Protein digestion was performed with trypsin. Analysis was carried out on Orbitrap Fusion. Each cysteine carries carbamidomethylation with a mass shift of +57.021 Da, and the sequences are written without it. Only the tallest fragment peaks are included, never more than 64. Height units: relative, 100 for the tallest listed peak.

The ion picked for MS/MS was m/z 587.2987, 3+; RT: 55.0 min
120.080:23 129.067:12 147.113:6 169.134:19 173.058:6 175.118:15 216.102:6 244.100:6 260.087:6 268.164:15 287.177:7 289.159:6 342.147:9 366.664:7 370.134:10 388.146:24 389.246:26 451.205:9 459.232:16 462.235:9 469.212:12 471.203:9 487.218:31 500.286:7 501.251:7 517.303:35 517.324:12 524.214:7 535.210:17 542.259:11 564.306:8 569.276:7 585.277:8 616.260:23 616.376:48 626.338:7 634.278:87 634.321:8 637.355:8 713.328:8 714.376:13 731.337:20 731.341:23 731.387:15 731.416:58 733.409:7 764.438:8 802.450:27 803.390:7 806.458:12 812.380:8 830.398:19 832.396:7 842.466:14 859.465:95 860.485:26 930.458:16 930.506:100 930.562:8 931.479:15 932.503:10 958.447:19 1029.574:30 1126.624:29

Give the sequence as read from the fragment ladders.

Given a precursor m/z of 587.2987 and a charge of 3+, the neutral mass equals 1758.874 Da.

The y-ion series, read from the C-terminus, with a start of 19.018 (water plus a proton):
y1 175.118: +156.100 = R
y3 389.246: +214.128 = a gap that fits L/I + T (order open)
y4 517.303: +128.057 = Q
y5 616.376: +99.073 = V
y6 731.416: +115.040 = D
y7 802.450: +71.034 = A
y8 859.465: +57.015 = G
y9 930.506: +71.041 = A
y10 1029.574: +99.068 = V
y11 1126.624: +97.050 = P
MH+ exceeds the last y ion by 633.26, corresponding to a gap that this step does not resolve

The b-ion series, read from the N-terminus, with a start of 1.007 (one proton):
b2 173.058: +172.051 = a gap that fits D + G (order open)
b3 260.087: +87.029 = S
b(n) 388.146: +128.059 = a gap that fits Q, or A + G (order open)
b(n) 487.218: +99.072 = V
b(n) 634.278: +147.060 = F
b(n) 731.337: +97.059 = P
b(n) 830.398: +99.061 = V
b(n) 958.447: +128.049 = a gap that fits Q, or A + G (order open)

Combined: {172.051}S{128.059}VFPVAGADVQ{214.128}R. These steps give only the mass of each gap.

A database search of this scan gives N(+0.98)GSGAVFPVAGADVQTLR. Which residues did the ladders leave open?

- N(+0.98)G: calculated 172.048, observed 172.051
- GA: calculated 128.059, observed 128.059
- TL: calculated 214.132, observed 214.128
Total: 1758.890 Da calculated, 1758.874 Da from the precursor.

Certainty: almost certain, 98%
Assignments:
immonium F: 120.080
int GA: 129.067
b2: 173.058
y1: 175.118
b3: 260.087
int PVA: 268.164
b5-H2O: 370.134
b5: 388.146
y3: 389.246
b6-H2O: 469.212
b6: 487.218
y4-NH3: 500.286
y4: 517.303
y5: 616.376
b7: 634.278
y12++: 637.355
b8-H2O: 713.328
y6-NH3: 714.376
b8: 731.337
y6: 731.416
y7: 802.450
b9-H2O: 812.380
b9: 830.398
y8: 859.465
y9: 930.506
b11: 958.447
y10: 1029.574
y11: 1126.624